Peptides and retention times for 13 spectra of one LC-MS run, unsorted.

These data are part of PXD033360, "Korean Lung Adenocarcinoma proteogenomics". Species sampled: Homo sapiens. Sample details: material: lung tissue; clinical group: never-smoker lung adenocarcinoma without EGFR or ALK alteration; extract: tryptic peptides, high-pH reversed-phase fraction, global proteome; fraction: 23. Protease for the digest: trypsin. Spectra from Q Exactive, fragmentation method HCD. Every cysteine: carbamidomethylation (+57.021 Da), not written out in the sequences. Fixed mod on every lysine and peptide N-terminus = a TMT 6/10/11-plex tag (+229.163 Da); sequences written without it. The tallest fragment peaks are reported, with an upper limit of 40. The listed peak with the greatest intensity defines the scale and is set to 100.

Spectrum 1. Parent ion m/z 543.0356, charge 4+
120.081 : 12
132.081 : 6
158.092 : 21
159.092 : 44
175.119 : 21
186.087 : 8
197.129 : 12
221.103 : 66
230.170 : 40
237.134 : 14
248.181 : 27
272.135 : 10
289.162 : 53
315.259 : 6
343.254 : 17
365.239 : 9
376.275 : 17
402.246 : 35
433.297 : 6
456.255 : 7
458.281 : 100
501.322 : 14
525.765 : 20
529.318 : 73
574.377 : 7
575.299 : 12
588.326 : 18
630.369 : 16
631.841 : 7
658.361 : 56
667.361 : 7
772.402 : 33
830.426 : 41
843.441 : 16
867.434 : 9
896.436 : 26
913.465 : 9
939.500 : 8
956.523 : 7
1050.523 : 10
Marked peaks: b2 at 458.281; b3 at 529.318; b4 at 658.361; y3 at 289.162; Imm-W at 159.092; y8 at 830.426; intact tag at 230.170; y4 at 402.246; b5 at 772.402; y1 at 175.119; y1-NH3 at 158.092; y5 at 588.326; b1 at 343.254; b6 at 843.441; a4 at 630.369; a3 at 501.322; int. VH at 237.134; y3-NH3 at 272.135; y10-CH4SO at 1050.523; y9-CH4SO at 913.465; b7-NH3 at 939.500; int. NA at 186.087; b7 at 956.523; a1 at 315.259
Proposed sequence: LDAENAIVHM(ox)GGQWLGGR (90%)
RT (min): 132.6

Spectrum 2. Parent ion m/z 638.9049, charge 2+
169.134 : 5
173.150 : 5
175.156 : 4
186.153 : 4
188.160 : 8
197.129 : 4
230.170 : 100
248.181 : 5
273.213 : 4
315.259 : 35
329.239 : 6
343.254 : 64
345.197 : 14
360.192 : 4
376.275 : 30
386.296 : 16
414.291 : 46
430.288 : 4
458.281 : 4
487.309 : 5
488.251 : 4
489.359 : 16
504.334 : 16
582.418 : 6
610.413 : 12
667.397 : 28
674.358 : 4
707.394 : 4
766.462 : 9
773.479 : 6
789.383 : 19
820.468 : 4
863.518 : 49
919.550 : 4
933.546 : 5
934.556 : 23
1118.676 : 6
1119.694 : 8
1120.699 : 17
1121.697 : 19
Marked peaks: intact tag at 230.170; b1 at 343.254; y5 at 863.518; b2 at 414.291; a1 at 315.259; y1 at 376.275; y3 at 667.397; y6 at 934.556; y2 at 504.334; a2 at 386.296; b4 at 610.413; y4 at 766.462; b5 at 773.479; a4 at 582.418; int. PV-CO at 169.134; y2-NH3 at 487.309; int. PVY at 360.192; int. PV at 197.129; int. PVYQ at 488.251
Proposed sequence: LAPVYQK (99%)
RT (min): 125.8

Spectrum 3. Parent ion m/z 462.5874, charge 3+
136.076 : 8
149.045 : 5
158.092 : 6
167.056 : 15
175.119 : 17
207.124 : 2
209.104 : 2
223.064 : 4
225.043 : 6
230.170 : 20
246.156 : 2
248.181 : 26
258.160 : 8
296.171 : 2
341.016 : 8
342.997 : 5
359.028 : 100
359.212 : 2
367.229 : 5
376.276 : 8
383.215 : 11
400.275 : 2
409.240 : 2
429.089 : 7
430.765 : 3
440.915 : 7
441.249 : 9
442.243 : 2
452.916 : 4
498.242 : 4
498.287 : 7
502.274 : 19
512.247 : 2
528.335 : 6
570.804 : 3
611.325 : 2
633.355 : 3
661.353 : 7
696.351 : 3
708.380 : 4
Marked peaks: intact tag at 230.170; b6++ at 502.274; y1 at 175.119; y3 at 383.215; Imm-Y at 136.076; b2++ at 258.160; b3-NH3 at 661.353; b2-NH3 at 498.287; y1-NH3 at 158.092; y6 at 708.380; y4 at 498.242; b7++ at 570.804; b1 at 359.212; y5 at 611.325; y2 at 246.156
Proposed sequence: ERYPLDHAR (99%)
RT (min): 75.7

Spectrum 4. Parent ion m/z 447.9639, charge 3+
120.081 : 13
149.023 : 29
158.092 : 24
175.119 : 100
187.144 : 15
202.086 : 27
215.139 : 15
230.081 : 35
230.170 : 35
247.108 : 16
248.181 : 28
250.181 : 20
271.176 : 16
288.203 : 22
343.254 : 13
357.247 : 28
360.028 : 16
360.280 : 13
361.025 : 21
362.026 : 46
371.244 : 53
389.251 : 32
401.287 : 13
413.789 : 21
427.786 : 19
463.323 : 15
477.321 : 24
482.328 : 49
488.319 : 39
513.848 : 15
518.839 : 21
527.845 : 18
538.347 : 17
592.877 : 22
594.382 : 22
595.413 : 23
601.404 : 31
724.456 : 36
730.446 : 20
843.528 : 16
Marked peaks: y1 at 175.119; b4++ at 371.244; b2-NH3 at 482.328; y4 at 488.319; b4-NH3 at 724.456; intact tag at 230.170; y3 at 389.251; y5 at 601.404; y1-NH3 at 158.092; b6++ at 477.321; b3-NH3 at 595.413; y2 at 288.203; b7-H2O++ at 518.839; y6 at 730.446; b2++ at 250.181; b5++ at 427.786; b7++ at 527.845; y2-NH3 at 271.176; y7 at 843.528; int. TL-CO at 187.144; int. TL at 215.139; b1 at 343.254
Proposed sequence: LRIEIVTLR (99%)
RT (min): 145.0

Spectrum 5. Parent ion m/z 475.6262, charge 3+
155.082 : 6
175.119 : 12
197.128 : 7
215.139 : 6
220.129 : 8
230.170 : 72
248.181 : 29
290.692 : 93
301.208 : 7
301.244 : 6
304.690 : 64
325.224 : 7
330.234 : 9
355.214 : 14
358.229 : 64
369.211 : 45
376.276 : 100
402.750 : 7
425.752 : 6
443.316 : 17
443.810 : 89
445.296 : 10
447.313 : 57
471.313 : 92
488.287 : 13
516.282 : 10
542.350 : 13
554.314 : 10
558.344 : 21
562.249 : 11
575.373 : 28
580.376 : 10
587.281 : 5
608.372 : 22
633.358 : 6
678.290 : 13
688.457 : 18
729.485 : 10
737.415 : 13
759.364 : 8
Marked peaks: y1 at 376.276; b2 at 471.313; intact tag at 230.170; b1 at 358.229; b3++ at 304.690; y2 at 447.313; b4++ at 369.211; y3 at 575.373; b3 at 608.372; y3-NH3 at 558.344; y4 at 688.457; a2 at 443.316; b4 at 737.415; a3 at 580.376; a1 at 330.234; b5++ at 425.752
Proposed sequence: QLHELQAK (99%)
RT (min): 97.8

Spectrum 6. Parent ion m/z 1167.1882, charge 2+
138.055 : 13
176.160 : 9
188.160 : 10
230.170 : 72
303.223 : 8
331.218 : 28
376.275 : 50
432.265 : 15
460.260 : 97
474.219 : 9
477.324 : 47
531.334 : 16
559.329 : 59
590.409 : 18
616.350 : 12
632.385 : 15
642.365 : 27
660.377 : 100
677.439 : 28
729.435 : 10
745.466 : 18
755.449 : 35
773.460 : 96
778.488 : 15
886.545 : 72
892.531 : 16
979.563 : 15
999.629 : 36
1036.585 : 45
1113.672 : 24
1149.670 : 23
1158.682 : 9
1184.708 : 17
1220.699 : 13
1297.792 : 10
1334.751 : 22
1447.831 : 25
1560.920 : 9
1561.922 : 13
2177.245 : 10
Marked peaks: b4 at 660.377; b2 at 460.260; b5 at 773.460; intact tag at 230.170; b6 at 886.545; b3 at 559.329; y1 at 376.275; y2 at 477.324; y8 at 1036.585; b7 at 999.629; b5-H2O at 755.449; y4 at 677.439; b1 at 331.218; b4-H2O at 642.365; y12 at 1447.831; b8 at 1113.672; y9 at 1149.670; y11 at 1334.751; a5 at 745.466; y3 at 590.409; b9 at 1184.708; y6 at 892.531; a3 at 531.334; y5 at 778.488; a4 at 632.385; a2 at 432.265; y7 at 979.563; y10 at 1220.699; y13 isotope at 1561.922; b10 at 1297.792; p-NH3++ at 1158.682; y13 at 1560.920; a1 at 303.223
Proposed sequence: TEVTIIINALGSNTSLTK (99%)
RT (min): 174.2

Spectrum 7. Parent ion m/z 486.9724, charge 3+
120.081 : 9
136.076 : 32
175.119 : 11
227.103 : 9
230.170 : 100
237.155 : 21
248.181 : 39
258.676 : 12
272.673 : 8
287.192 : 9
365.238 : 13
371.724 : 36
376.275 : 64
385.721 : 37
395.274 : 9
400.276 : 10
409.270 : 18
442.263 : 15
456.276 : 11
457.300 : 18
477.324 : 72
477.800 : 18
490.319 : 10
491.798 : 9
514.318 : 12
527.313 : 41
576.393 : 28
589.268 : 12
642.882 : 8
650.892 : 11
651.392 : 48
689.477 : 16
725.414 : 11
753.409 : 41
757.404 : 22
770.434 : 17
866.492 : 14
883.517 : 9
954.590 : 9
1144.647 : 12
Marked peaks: intact tag at 230.170; y2 at 477.324; y1 at 376.275; b5-NH3 at 753.409; b3-NH3 at 527.313; b5++ at 385.721; y3 at 576.393; b2++ at 237.155; b5 at 770.434; y4 at 689.477; b6++ at 442.263; b6-NH3 at 866.492; b2-NH3 at 456.276; b6 at 883.517; int. PE at 227.103; b7++ at 491.798; b3++ at 272.673
Proposed sequence: SRAPELVTK (99%)
RT (min): 99.0

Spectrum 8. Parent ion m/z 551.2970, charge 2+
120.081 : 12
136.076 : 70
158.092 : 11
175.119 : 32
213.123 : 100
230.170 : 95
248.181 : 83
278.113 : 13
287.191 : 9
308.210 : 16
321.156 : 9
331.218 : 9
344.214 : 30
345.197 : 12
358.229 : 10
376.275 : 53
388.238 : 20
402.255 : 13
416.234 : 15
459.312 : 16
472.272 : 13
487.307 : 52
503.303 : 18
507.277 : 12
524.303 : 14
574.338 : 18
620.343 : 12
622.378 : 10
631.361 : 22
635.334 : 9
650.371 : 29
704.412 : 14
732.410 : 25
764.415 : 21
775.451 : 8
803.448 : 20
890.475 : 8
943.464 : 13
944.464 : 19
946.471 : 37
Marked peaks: intact tag at 230.170; Imm-Y at 136.076; b3 at 487.307; y1 at 175.119; b4 at 650.371; b5 at 764.415; b2 at 388.238; a3 at 459.312; y1-NH3 at 158.092; a4 at 622.378; y2-NH3 at 321.156; b1 at 287.191
Proposed sequence: GTVYNYR (98%)
RT (min): 96.5

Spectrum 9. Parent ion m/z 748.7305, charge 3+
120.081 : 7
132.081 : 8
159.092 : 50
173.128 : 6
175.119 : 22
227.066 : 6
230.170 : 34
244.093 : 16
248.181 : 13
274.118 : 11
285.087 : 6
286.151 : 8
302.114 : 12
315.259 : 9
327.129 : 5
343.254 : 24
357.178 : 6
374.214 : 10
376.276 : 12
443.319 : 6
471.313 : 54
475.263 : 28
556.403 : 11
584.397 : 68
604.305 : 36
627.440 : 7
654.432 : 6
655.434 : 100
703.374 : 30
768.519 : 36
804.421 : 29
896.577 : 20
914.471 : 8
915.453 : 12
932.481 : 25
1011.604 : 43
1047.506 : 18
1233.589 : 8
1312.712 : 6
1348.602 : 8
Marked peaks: b4 at 655.434; b3 at 584.397; b2 at 471.313; Imm-W at 159.092; b7 at 1011.604; y5 at 604.305; b5 at 768.519; intact tag at 230.170; y6 at 703.374; y7 at 804.421; y4 at 475.263; y8 at 932.481; b1 at 343.254; y1 at 175.119; b6 at 896.577; y9 at 1047.506; int. QD at 244.093; int. DW at 302.114; y8-NH3 at 915.453; a3 at 556.403; int. DW-CO at 274.118; y3 at 374.214; a1 at 315.259; y2-NH3 at 286.151; y8-H2O at 914.471; y11 at 1348.602; y10 at 1233.589; a4 at 627.440; b9 at 1312.712; a2 at 443.319; int. LQD at 357.178
Proposed sequence: LQLALQDWDQTVETAQR (99%)
RT (min): 171.6

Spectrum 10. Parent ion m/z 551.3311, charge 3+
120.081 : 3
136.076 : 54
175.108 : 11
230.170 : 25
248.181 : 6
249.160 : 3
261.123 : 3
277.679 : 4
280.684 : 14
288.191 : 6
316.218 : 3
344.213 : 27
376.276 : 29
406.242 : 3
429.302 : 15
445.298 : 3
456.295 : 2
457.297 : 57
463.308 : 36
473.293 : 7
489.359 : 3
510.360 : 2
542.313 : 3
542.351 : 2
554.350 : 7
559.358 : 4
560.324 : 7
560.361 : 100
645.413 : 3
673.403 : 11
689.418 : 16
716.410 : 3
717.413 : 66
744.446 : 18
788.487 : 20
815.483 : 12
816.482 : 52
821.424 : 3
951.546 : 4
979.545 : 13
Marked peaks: y3 at 560.361; b4 at 717.413; b2 at 457.297; Imm-Y at 136.076; b5 at 816.482; y2 at 463.308; y1 at 376.276; b1 at 344.213; intact tag at 230.170; a5 at 788.487; a4 at 689.418; a2 at 429.302; y3++ at 280.684; b6 at 979.545; b3 at 554.350; a6 at 951.546; y2-H2O at 445.298; a1 at 316.218; int. PY at 261.123; y3-H2O at 542.351
Proposed sequence: NLPYVYIPSK (99%)
RT (min): 158.0

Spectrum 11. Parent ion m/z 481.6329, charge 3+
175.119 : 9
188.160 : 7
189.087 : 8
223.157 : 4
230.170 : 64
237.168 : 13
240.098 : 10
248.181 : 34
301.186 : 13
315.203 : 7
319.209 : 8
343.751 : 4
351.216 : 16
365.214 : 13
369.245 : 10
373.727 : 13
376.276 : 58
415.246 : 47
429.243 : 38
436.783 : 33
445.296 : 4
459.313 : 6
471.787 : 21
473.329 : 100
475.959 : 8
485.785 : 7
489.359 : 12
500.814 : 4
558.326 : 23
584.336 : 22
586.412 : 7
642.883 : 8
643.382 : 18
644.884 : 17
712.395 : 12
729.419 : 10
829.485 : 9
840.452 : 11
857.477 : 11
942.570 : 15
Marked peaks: y2 at 473.329; intact tag at 230.170; y1 at 376.276; b5++ at 429.243; b3-NH3 at 584.336; y2++ at 237.168; b4++ at 365.214; b3++ at 301.186; b4-NH3 at 712.395; b5-NH3 at 840.452; b5 at 857.477; b4 at 729.419; a5 at 829.485; p-NH3+++ at 475.959; y3 at 586.412; b6++ at 485.785
Proposed sequence: RSQQQLPK (99%)
RT (min): 79.6

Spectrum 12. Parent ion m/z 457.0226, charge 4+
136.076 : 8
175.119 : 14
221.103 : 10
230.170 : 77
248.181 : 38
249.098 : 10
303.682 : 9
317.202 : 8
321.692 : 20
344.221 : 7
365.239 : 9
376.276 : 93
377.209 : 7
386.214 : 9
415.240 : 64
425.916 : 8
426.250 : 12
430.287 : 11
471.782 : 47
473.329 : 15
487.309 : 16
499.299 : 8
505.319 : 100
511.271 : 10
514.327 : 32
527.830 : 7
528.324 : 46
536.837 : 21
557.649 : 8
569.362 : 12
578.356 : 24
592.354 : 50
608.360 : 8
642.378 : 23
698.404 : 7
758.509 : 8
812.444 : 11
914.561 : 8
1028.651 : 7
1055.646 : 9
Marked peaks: y2 at 505.319; y1 at 376.276; intact tag at 230.170; b5++ at 415.240; b8++ at 592.354; b6++ at 471.782; b7++ at 528.324; y3 at 642.378; y3++ at 321.692; y2-H2O at 487.309; b3-NH3 at 569.362; b2 at 430.287; b5-NH3 at 812.444; b7 at 1055.646; b1 at 317.202; y4-NH3++ at 377.209; y9++ at 698.404
Proposed sequence: SLRENLLQHEK (99%)
RT (min): 103.1

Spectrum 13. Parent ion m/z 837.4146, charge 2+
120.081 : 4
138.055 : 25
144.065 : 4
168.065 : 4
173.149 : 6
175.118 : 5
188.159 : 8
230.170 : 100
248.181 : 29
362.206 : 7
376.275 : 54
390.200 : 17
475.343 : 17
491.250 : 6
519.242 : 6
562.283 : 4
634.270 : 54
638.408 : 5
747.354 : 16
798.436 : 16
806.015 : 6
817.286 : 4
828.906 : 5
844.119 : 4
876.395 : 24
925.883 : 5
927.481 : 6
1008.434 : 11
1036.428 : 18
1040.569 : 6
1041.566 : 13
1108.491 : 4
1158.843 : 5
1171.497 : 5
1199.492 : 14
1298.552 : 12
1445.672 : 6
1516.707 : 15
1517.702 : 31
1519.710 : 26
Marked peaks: intact tag at 230.170; b3 at 634.270; y1 at 376.275; b5 at 876.395; b6 at 1036.428; y2 at 475.343; b1 at 390.200; y4 at 798.436; b4 at 747.354; b7 at 1199.492; b8 at 1298.552; a6 at 1008.434; a1 at 362.206; y6 at 1040.569; y5 at 927.481; b2 at 519.242; a2 at 491.250; p-NH3++ at 828.906; a7 at 1171.497; y3 at 638.408
Proposed sequence: CEDLECYVK (99%)
RT (min): 139.2